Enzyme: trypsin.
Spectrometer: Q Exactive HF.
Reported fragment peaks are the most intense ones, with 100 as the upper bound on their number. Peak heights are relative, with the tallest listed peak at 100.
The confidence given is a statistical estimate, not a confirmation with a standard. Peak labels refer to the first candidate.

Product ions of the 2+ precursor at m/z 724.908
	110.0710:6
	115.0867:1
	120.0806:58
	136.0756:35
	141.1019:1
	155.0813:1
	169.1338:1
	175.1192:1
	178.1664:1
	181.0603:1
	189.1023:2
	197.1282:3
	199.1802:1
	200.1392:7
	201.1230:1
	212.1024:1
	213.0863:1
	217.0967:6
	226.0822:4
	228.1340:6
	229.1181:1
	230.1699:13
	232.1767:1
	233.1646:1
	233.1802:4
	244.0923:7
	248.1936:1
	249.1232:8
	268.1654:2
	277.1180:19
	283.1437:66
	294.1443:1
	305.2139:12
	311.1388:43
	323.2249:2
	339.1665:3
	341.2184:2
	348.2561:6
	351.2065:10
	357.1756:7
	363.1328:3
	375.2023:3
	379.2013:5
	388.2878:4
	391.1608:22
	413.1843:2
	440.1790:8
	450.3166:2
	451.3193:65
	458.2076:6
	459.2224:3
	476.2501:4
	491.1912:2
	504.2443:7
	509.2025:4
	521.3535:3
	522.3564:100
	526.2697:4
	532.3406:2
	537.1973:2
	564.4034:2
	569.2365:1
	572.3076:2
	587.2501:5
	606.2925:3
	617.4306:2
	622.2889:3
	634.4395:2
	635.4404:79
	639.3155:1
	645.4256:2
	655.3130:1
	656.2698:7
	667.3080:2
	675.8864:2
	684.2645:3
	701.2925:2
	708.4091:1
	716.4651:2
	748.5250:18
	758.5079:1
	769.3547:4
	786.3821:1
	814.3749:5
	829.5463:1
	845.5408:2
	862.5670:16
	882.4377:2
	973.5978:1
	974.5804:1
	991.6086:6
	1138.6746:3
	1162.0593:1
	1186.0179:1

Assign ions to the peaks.
451.3193 y1 +K[TMTpro]
522.3564 y2 +A
635.4404 y3 +L
748.5250 y4 +L
862.5670 y5 +N
991.6086 y6 +E
1138.6746 y7 +F
311.1388 b2 +FY
458.2076 b3 +F
587.2501 b4 +E
701.2925 b5 +N
814.3749 b6 +L
617.4306 y3-H2O
845.5408 y5-NH3
973.5978 y6-H2O
974.5804 y6-NH3
569.2365 b4-H2O
684.2645 b5-NH3
283.1437 a2
786.3821 a6
200.1392 int NL-CO
226.0822 int EN-H2O
228.1340 int NL
244.0923 int EN
249.1232 int FE-CO
277.1180 int FE
339.1665 int ENL-H2O
341.2184 int NLL
357.1756 int ENL
391.1608 int FEN
440.1790 int YFE
504.2443 int FENL
120.0806 immonium F
136.0756 immonium Y
305.2139 cleaved tag

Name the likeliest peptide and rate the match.
FYFENLLAK[TMTpro] [almost certain]

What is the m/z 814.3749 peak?
m/z 814.3749 = b6; the first 6 residues (FYFENL), charge 1+.

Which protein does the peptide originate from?
Calcium/calmodulin-dependent protein kinase type II subunit beta (Camk2b, P08413), residues 461 to 469.